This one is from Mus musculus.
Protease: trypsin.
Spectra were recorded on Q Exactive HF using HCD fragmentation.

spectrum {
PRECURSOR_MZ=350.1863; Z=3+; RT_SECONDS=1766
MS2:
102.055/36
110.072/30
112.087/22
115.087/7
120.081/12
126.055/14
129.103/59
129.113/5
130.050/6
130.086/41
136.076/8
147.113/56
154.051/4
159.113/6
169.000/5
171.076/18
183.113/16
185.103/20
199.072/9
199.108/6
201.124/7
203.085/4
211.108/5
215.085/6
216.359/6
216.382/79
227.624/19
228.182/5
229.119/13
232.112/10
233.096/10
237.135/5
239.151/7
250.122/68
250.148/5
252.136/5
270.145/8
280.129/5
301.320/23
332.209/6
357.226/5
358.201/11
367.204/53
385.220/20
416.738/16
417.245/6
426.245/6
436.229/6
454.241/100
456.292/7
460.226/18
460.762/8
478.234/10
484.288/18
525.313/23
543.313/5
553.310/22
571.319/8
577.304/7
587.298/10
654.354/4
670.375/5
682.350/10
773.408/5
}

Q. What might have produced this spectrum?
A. {"ESVRVEVCK": 0.99}

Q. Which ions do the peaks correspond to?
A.
  454.241 b4-H2O
  250.122 y2
  129.103 y1-H2O
  147.113 y1
  367.204 y6++
  130.086 y1-NH3
  102.055 a1
  112.087 R-NH3 immonium
  553.310 b5-H2O
  385.220 internal-RVE
  227.624 b4-H2O++
  460.226 y4-H2O
  484.288 internal-VRVE
  416.738 y7++
  229.119 internal-VE
  358.201 y6-H2O++
  232.112 y2-H2O
  233.096 y2-NH3
  682.350 b6-H2O
  478.234 y4
  199.072 b2-H2O
  571.319 b5
  577.304 y5
  201.124 internal-VE-CO
  211.108 internal-VE-H2O
  129.113 R immonium
  203.085 internal-VC

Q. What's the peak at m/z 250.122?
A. The peak at m/z 250.122 is y2: the last 2 residues (CK), charge 1+.

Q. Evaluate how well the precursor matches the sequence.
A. Computed m/z 350.1867, giving -1.2 ppm error.

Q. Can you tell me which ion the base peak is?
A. The peak at m/z 454.241 is assigned to b4-H2O, which represents the first 4 residues (ESVR), charge 1+ after loss of water.